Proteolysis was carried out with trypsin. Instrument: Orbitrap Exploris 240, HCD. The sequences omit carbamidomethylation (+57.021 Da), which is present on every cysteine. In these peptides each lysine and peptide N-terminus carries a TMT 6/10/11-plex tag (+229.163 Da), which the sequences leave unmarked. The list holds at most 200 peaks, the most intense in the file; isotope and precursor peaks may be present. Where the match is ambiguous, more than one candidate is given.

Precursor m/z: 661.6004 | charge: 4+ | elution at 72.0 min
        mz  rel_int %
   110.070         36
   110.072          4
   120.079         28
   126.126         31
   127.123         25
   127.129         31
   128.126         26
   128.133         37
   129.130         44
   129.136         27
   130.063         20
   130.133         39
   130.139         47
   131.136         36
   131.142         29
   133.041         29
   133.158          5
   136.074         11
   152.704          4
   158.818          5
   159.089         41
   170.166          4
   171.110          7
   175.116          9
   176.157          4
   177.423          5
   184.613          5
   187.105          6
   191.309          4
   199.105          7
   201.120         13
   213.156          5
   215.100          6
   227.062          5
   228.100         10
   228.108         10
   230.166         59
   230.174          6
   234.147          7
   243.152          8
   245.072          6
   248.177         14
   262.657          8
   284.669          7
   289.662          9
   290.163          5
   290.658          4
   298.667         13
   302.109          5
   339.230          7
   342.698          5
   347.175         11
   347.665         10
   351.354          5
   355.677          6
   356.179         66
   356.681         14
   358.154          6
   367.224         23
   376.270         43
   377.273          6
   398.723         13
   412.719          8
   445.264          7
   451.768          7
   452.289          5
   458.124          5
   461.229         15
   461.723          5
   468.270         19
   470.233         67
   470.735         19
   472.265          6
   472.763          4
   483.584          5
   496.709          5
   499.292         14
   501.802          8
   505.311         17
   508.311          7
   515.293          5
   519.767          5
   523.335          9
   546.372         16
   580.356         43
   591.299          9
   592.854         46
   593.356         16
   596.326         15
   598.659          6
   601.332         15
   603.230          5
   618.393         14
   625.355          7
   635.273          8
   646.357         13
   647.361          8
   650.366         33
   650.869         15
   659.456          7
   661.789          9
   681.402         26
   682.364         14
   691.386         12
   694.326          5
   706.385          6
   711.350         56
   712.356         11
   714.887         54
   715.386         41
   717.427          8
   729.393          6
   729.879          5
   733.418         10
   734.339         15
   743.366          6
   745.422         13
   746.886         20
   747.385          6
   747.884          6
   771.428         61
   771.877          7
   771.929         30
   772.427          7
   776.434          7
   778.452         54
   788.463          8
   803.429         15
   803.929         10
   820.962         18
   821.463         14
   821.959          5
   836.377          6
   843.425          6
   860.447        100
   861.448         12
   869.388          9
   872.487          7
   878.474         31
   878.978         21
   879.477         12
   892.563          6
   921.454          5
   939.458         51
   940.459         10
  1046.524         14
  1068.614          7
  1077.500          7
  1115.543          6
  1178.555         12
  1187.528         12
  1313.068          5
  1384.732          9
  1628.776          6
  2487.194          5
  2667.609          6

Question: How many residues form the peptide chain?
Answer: The peptide has 18 residues.

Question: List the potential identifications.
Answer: HTQDIDVIEDVM(ox)LRDLEK, probability 0.99

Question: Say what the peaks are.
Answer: 110.070: imm. H; 126.126: reporter; 127.123: reporter; 127.129: reporter; 128.126: reporter; 128.133: reporter; 129.130: reporter; 129.136: reporter; 130.133: reporter; 130.139: reporter; 131.136: reporter; 131.142: reporter; 230.166: tag ion; 289.662: b3-H2O++; 290.163: b3-H2O++ iso1; 298.667: b3++; 339.230: a1; 347.175: b4-H2O++; 347.665: b4-NH3++; 356.179: b4++; 356.681: b4++ iso1; 358.154: internal IED; 367.224: b1; 376.270: y1; 377.273: y1 iso1; 412.719: b5++; 445.264: y5++; 461.229: b6-H2O++; 461.723: b6-NH3++; 468.270: b2; 470.233: b6++; 470.735: b6++ iso1; 501.802: y6++; 505.311: y2; 519.767: b7++; 596.326: b3; 618.393: y3; 650.366: y9-CH4SO++; 650.869: y9-CH4SO++ iso1; 682.364: y9++; 694.326: b4-NH3; 711.350: b4; 712.356: b4 iso1; 714.887: y10-CH4SO++; 715.386: y10-CH4SO++ iso1; 733.418: y4; 746.886: y10++; 747.385: y10++ iso1; 747.884: y10++ iso2; 771.428: y11-CH4SO++; 771.929: y11-CH4SO++ iso1; 772.427: y11-CH4SO++ iso2; 803.429: y11++; 803.929: y11++ iso1; 872.487: y5-NH3; 921.454: b6-H2O; 939.458: b6; 940.459: b6 iso1

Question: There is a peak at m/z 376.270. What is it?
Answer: m/z 376.270 is due to y1, that is, the last residue (K), charge 1+.

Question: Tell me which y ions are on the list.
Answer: y1, y2, y3, y4, y5, y6, y9, y10 and y11.